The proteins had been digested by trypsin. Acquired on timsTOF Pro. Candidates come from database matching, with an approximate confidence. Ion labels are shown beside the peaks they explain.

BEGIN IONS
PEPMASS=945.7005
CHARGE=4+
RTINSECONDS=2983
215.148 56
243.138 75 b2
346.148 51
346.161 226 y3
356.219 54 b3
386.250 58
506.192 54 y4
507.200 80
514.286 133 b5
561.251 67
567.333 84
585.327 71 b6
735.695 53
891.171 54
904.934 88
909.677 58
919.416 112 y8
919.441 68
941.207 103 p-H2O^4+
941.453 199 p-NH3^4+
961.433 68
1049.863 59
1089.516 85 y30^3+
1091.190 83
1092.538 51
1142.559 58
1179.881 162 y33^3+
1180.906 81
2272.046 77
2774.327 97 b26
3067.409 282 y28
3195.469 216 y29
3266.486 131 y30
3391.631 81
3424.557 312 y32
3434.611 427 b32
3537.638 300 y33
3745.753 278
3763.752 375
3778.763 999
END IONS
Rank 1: EILGTAQSVGC[Carbamidomethyl]TIDGRPPHDVIDDINSGKVEC[Carbamidomethyl]PSE[Methyl]
Chance of being right: 40%
Not ruled out: none close
Precursor neutral mass: 3778.773 Da